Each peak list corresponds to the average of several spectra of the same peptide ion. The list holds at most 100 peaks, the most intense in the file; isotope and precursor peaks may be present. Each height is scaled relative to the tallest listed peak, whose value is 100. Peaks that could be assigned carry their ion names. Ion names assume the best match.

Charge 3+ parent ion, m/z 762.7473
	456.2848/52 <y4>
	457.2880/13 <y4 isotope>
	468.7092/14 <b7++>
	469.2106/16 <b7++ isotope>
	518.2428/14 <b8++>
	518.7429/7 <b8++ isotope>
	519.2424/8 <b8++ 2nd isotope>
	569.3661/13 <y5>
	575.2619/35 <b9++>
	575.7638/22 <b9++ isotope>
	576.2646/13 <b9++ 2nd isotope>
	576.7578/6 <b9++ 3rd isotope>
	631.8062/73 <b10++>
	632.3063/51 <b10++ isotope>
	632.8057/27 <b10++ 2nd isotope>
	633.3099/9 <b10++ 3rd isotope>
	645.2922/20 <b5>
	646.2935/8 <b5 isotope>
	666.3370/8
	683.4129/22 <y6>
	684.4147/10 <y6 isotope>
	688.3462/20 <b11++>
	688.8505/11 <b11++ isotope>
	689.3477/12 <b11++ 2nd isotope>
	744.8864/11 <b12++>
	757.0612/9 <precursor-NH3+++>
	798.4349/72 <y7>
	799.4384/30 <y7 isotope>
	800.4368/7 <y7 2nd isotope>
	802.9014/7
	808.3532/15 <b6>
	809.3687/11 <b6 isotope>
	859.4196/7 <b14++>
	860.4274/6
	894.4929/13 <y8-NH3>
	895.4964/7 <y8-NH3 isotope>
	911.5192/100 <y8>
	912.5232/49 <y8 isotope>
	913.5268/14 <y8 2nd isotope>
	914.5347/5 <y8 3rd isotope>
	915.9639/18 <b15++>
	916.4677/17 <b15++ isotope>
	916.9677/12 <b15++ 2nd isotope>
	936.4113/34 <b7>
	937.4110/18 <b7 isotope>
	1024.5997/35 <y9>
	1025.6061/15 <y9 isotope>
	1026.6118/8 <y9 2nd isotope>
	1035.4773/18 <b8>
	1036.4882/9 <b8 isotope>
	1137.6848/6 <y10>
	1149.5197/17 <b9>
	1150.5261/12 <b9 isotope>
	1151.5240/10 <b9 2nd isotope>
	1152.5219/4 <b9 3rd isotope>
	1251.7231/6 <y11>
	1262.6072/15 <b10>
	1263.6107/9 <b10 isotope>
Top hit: RIDEMYQVNLILDNLPAIR
ID confidence: very strong, 99%
PTMs: none; Theoretical neutral mass: 2285.2202 Da

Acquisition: The sample derives from Zea mays. The fragmentation method was CID.